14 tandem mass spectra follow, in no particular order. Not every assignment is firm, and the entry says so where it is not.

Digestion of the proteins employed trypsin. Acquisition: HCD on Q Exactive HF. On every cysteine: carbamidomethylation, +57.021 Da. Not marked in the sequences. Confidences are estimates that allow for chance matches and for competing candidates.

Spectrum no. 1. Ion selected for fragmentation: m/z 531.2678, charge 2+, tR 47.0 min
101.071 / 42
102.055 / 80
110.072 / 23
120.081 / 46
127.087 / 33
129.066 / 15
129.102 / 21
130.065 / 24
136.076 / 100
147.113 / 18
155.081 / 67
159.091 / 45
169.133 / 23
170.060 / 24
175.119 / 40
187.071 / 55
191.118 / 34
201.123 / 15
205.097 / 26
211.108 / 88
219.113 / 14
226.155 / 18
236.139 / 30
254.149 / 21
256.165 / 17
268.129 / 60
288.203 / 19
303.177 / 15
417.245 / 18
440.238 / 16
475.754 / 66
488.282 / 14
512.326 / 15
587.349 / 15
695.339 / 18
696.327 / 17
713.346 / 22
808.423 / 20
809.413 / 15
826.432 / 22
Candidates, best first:
1. WDGLSQEVK, probability 60%
Fragment assignments:
102.055  imm E
159.091  imm W
101.071  imm Q
129.102  y1-H2O
147.113  y1

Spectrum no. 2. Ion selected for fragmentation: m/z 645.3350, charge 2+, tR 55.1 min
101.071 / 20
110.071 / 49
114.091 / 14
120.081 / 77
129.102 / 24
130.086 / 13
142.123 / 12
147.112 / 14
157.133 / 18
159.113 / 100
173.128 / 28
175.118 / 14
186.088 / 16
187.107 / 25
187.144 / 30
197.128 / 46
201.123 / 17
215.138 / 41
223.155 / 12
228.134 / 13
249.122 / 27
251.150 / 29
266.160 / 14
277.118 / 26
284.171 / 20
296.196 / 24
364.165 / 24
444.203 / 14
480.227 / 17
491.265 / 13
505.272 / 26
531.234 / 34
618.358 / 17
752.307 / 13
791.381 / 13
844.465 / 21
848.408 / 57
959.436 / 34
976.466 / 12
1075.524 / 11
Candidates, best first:
1. ITVQGFISCHK, probability 99%
Error: -3.4 ppm; Cleavages seen: 8 of 10
Fragment assignments:
120.081  imm F
848.408  y7
110.071  imm H
197.128  b2-H2O
215.138  b2
531.234  y4
959.436  y8-NH3
187.144  a2
173.128  int(TV-CO)
296.196  b3-H2O
129.102  y1-H2O
284.171  y2
101.071  imm Q
480.227  y8-NH3^2
201.123  int(TV)
186.088  int(QG)
444.203  y3
147.112  y1
266.160  y2-H2O
130.086  y1-NH3
228.134  int(VQ)
791.381  y6
976.466  y8
1075.524  y9

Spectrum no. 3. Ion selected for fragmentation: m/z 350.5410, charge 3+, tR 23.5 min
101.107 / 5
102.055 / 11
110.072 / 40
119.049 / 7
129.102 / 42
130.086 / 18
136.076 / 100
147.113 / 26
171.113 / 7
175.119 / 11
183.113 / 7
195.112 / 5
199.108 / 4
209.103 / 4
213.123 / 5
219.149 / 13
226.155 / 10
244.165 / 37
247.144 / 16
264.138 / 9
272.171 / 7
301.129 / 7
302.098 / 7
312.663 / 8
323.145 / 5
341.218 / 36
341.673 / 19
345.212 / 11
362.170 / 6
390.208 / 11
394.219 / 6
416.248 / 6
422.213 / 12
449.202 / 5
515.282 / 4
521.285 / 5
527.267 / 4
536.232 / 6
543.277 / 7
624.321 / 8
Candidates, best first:
1. HAGGVVIAPTK, probability 95%
2. HAGGVVIATPK, probability 5%
The peaks leave doubt about the order of one residue pair.
Error: -1.7 ppm; Cleavages seen: 7 of 10
Fragment assignments (top candidate):
129.102  y1-H2O
110.072  imm H
147.113  y1
130.086  y1-NH3
422.213  b5
345.212  y3
416.248  y4
394.219  a5
521.285  b6
101.107  imm K
323.145  b4
209.103  b2

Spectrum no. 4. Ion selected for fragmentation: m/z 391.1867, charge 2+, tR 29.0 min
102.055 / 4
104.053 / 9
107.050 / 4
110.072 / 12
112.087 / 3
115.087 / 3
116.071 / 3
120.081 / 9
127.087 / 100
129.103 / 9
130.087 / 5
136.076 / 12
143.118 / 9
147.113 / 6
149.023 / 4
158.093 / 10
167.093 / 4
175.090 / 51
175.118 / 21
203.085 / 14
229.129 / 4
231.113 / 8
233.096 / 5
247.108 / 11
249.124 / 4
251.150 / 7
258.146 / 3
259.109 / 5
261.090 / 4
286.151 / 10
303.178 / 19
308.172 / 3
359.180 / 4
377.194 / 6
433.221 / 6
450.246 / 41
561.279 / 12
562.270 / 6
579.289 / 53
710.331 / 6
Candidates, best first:
1. AMEFGAR, probability 99%
Error: -0.0 ppm; Cleavages seen: 5 of 6
Fragment assignments:
579.289  y5
175.090  a2
450.246  y4
175.118  y1
303.178  y3
203.085  b2
561.279  y5-H2O
158.093  y1-NH3
286.151  y3-NH3
104.053  imm M
120.081  imm F
710.331  y6
433.221  y4-NH3
233.096  int(ME-CO)
102.055  imm E
261.090  int(ME)
229.129  y2-NH3
112.087  imm R-NH3

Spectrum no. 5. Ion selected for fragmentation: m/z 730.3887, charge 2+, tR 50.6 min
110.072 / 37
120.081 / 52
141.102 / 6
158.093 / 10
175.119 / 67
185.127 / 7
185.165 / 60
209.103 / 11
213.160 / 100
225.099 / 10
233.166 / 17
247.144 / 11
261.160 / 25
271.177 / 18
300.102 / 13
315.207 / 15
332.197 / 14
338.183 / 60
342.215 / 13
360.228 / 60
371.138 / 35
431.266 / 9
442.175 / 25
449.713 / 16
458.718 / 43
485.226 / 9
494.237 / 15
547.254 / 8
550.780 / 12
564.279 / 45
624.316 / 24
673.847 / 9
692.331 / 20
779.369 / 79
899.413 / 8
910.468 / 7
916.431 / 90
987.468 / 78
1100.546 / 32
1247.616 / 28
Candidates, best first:
1. LVFLAHSQPEYR, probability 99%
Error: +0.6 ppm; Cleavages seen: 10 of 11
Fragment assignments:
213.160  b2
916.431  y7
779.369  y6
987.468  y8
175.119  y1
360.228  b3
185.165  a2
338.183  y2
120.081  imm F
564.279  y4
458.718  y7^2
110.072  imm H
1100.546  y9
1247.616  y10
261.160  int(FL)
624.316  y10^2
692.331  y5
233.166  int(FL-CO)
449.713  y7-H2O^2
494.237  y8^2
332.197  int(FLA)
342.215  b3-H2O
550.780  y9^2
209.103  int(AH)
247.144  int(VF)
225.099  int(HS)
158.093  y1-NH3
431.266  int(VFLA)
485.226  y8-H2O^2
673.847  y11^2
547.254  y4-NH3
185.127  int(LA)

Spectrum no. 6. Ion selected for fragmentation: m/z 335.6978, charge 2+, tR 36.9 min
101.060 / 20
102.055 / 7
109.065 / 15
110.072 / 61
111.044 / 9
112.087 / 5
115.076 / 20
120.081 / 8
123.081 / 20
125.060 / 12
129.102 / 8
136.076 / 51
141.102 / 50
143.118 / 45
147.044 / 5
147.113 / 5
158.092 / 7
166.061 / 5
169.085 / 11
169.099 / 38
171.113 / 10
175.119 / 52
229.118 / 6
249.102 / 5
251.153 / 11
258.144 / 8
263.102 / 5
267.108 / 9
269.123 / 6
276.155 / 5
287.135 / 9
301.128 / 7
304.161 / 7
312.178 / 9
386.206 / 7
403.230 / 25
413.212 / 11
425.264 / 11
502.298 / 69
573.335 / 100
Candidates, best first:
1. IGPAANK, probability 80%
Fragment assignments:
143.118  a2
403.230  y4
171.113  b2
129.102  y1-H2O
386.206  y4-NH3
147.113  y1

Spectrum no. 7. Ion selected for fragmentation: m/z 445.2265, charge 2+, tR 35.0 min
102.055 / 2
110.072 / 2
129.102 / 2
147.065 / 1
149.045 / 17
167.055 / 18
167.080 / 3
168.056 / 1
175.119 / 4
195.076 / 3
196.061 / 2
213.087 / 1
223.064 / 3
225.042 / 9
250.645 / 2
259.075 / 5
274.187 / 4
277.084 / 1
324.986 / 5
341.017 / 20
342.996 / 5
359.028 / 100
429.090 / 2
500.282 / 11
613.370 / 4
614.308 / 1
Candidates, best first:
1. EM[Oxidation]LPEVR, probability 90%
Error: +1.1 ppm; Cleavages seen: 4 of 6; Source protein: Chaperone DnaJ-domain superfamily protein (ARC6, A0A1P8BCR9); Protein positions: 701-707
Fragment assignments:
500.282  y4
259.075  b2-H2O
274.187  y2
613.370  y5
175.119  y1
250.645  y4^2
102.055  a1
277.084  b2
213.087  b2-CH4SO

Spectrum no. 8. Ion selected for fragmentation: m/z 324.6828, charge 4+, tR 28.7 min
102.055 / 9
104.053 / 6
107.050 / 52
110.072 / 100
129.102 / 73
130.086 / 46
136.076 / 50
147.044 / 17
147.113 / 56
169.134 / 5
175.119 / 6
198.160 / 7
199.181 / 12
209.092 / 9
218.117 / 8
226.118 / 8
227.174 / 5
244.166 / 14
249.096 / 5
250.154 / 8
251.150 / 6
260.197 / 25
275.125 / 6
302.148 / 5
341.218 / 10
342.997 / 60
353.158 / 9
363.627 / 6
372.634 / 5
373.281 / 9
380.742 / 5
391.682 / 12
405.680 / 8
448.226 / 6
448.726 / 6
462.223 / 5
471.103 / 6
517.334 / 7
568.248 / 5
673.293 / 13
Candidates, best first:
1. DKYEHHLLLK, probability 99%
Error: -1.0 ppm; Cleavages seen: 6 of 9
Fragment assignments:
110.072  imm H
129.102  y1-H2O
147.113  y1
136.076  imm Y
130.086  y1-NH3
260.197  y2
673.293  b5
199.181  int(LL-CO)
102.055  imm E
373.281  y3
226.118  b2-H2O
405.680  b6^2
251.150  int(HL)
275.125  int(HH)
227.174  int(LL)
462.223  b7^2
380.742  y6^2

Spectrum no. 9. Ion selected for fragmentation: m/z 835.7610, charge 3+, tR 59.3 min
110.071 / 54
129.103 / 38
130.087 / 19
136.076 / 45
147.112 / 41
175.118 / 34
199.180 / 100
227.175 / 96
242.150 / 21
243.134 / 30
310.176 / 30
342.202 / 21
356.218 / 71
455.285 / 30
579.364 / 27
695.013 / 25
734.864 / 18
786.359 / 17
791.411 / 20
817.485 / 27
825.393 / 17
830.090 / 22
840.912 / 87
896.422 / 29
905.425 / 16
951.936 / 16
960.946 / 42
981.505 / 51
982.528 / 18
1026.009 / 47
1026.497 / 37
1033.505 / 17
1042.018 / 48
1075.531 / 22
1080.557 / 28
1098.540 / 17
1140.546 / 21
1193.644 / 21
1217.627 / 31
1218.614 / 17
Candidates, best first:
1. ILEVLQEPDNHHVSAEDLYKR, probability 99%
Error: -1.9 ppm; Cleavages seen: 11 of 20
Fragment assignments:
199.180  a2
227.175  b2
840.912  y14^2
356.218  b3
110.071  imm H
981.505  y8
1026.009  y17^2
136.076  imm Y
960.946  y16-NH3^2
175.118  y1
1217.627  y10
455.285  b4
243.134  int(LE)
896.422  y15-H2O^2
1080.557  y9
579.364  y4
1075.531  y18^2
830.090  parent-NH3^3
242.150  int(LQ)
342.202  int(LEV)
734.864  y12^2
905.425  y15^2

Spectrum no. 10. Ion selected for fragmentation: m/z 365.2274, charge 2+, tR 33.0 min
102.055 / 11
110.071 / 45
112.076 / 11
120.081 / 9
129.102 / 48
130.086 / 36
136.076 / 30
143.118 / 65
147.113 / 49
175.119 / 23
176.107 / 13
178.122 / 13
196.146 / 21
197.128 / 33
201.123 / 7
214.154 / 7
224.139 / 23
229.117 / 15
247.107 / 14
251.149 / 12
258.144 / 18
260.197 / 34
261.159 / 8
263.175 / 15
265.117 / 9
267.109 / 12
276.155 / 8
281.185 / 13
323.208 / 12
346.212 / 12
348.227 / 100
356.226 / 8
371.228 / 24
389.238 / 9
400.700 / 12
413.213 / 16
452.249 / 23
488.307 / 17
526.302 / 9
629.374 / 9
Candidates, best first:
1. AGLVLEK, probability 98%
Error: -4.1 ppm; Cleavages seen: 4 of 6
Fragment assignments:
147.113  y1
129.102  y1-H2O
130.086  y1-NH3
371.228  y3-H2O
224.139  b3-H2O
258.144  y2-H2O
488.307  y4
323.208  b4-H2O
102.055  imm E
389.238  y3
276.155  y2
356.226  parent-H2O^2
214.154  a3

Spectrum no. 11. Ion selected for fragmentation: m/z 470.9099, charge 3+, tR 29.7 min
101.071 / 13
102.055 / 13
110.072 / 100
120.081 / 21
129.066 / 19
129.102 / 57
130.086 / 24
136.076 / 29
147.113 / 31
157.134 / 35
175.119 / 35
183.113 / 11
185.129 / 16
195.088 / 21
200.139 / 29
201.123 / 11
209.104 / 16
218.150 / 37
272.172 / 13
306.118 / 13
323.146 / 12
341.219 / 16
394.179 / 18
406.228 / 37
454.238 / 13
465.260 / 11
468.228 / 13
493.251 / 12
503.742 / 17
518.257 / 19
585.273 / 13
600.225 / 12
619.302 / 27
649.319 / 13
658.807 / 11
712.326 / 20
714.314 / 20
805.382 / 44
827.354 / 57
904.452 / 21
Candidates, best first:
1. IAQGHVWTGQDAK, probability 99%
Error: +1.9 ppm; Cleavages seen: 8 of 12
Fragment assignments:
110.072  imm H
129.102  y1-H2O
805.382  y7
218.150  y2
157.134  a2
147.113  y1
200.139  y2-H2O
619.302  y6
130.086  y1-NH3
904.452  y8
518.257  y5
185.129  b2
101.071  imm Q
649.319  y12^2
323.146  int(QGH)
201.123  y2-NH3

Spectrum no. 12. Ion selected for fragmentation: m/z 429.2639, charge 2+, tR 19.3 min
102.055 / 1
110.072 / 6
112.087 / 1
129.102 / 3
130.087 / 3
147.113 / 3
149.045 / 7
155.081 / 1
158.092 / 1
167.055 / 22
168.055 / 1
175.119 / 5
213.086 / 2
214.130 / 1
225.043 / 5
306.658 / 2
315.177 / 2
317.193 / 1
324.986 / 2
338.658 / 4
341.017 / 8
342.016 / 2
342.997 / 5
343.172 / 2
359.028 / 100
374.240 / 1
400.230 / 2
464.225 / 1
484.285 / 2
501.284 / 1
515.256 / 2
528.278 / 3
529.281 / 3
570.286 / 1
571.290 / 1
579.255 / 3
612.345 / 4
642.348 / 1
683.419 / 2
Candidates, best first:
1. RLVDAGVK, probability 90%
Error: +0.2 ppm; Cleavages seen: 3 of 7
Fragment assignments:
612.345  b6
147.113  y1
130.087  y1-NH3
129.102  y1-H2O
484.285  b4
683.419  y7-H2O
374.240  y4
112.087  imm R-NH3

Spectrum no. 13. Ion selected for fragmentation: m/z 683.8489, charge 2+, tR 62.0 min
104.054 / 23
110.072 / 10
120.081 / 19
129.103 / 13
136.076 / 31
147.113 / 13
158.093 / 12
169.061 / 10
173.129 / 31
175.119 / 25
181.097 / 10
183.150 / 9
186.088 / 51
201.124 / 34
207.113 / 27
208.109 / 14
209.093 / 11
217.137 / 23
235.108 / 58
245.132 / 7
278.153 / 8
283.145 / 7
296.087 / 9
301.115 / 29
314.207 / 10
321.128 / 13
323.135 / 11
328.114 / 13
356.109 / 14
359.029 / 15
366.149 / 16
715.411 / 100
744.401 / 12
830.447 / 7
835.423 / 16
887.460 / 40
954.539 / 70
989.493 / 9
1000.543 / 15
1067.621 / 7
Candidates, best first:
1. YAMIGDPTGALTR selected as M+1, probability 90%
Cleavages seen: 5 of 12
Fragment assignments:
715.411  y7
235.108  b2
887.460  y9
136.076  imm Y
207.113  a2
175.119  y1
104.054  imm M
217.137  int(MI-CO)
366.149  b3
1000.543  y10
158.093  y1-NH3
245.132  int(MI)

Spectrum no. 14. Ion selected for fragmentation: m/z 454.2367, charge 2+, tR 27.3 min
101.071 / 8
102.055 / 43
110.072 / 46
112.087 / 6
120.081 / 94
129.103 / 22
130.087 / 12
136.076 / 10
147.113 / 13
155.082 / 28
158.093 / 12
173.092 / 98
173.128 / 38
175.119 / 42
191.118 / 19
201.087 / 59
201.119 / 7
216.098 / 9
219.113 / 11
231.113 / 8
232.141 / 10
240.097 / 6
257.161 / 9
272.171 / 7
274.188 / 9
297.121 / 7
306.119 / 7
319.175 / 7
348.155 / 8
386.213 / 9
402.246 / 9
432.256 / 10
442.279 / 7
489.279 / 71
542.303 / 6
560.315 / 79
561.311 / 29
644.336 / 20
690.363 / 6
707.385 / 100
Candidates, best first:
1. AEFASQVR, probability 99%
Error: +3.2 ppm; Cleavages seen: 6 of 7
Fragment assignments:
707.385  y6
173.092  a2
120.081  imm F
560.315  y5
489.279  y4
201.087  b2
102.055  imm E
175.119  y1
191.118  int(FA-CO)
158.093  y1-NH3
219.113  int(FA)
216.098  int(SQ)
274.188  y2
402.246  y3
257.161  y2-NH3
101.071  imm Q
348.155  b3
690.363  y6-NH3
542.303  y5-H2O
112.087  imm R-NH3